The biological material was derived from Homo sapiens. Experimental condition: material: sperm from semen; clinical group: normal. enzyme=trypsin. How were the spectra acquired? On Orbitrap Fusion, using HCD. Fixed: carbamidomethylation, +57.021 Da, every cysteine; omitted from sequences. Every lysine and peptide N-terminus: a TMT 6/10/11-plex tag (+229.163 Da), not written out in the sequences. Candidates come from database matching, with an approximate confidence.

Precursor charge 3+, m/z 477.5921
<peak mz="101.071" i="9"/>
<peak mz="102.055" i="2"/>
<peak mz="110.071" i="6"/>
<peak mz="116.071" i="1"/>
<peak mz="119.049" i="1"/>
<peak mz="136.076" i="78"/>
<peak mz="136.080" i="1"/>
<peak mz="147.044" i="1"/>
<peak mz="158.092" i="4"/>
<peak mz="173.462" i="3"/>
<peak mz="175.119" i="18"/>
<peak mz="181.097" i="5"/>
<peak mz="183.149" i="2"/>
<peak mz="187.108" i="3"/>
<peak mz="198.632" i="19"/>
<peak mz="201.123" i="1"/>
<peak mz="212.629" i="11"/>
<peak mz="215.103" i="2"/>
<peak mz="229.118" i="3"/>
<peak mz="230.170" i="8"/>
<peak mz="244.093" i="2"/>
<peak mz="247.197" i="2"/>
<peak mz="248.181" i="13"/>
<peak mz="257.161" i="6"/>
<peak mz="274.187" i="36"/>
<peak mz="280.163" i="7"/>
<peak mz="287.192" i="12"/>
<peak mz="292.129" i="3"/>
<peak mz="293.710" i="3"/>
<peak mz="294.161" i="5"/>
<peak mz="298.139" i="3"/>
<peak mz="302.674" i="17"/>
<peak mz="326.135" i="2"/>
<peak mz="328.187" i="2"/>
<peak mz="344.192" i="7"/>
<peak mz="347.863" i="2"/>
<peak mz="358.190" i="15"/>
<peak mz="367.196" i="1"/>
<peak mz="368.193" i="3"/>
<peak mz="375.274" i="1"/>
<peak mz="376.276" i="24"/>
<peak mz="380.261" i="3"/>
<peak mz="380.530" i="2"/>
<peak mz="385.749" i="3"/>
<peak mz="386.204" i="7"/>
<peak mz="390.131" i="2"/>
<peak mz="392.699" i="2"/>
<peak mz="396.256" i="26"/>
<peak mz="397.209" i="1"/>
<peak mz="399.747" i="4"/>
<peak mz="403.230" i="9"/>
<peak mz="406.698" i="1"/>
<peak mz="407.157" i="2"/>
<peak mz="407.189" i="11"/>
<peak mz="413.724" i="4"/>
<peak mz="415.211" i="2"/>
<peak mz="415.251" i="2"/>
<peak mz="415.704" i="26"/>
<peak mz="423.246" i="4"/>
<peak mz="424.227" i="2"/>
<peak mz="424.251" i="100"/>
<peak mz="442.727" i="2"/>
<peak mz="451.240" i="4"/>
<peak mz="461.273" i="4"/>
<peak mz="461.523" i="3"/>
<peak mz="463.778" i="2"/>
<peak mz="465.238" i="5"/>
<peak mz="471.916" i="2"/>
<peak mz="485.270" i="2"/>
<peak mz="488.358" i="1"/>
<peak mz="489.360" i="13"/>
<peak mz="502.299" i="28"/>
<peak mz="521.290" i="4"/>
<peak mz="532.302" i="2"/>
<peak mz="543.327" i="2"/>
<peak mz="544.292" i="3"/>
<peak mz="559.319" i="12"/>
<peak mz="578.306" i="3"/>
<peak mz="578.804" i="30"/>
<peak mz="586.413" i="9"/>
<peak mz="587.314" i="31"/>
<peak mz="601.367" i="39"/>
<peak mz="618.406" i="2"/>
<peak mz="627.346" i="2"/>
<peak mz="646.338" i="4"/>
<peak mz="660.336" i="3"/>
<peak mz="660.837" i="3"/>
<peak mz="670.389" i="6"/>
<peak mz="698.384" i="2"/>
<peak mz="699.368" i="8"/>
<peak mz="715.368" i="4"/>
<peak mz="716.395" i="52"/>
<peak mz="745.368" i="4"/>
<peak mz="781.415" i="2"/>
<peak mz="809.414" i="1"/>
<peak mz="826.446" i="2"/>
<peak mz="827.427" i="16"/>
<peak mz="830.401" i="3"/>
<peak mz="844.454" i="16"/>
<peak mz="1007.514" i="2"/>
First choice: GHYQN[+0.9840]VVEVR, probability 0.99
PTMs: deamidation on N5 | Elemental formula: C60[13C]4H100N17[15N]O19 | Share of listed intensity explained: 72% | Backbone bonds with an ion: 9 of 9 | Neutral mass: 1429.754 Da
Fragment assignments:
175.119: y1
274.187: y2
403.230: y3
502.299: y4
601.367: y5
716.395: y6
844.454: y7
1007.514: y8
287.192: b1
424.251: b2
212.629: b2 2+
587.314: b3
294.161: b3 2+
715.368: b4
358.190: b4 2+
830.401: b5
415.704: b5 2+
465.238: b6 2+
158.092: y1-NH3
257.161: y2-NH3
386.204: y3-NH3
485.270: y4-NH3
698.384: y6-H2O
699.368: y6-NH3
826.446: y7-H2O
827.427: y7-NH3
413.724: y7-H2O 2+
406.698: b5-H2O 2+
407.189: b5-NH3 2+
396.256: a2
559.319: a3
471.916: parent-NH3 3+
187.108: int. N[+0.9840]V-CO
201.123: int. VE-CO
215.103: int. N[+0.9840]V
229.118: int. VE
244.093: int. QN[+0.9840]
292.129: int. YQ
328.187: int. VVE
407.157: int. YQN[+0.9840]
101.071: Imm-Q
102.055: Imm-E
110.071: Imm-H
136.076: Imm-Y
230.170: cleaved tag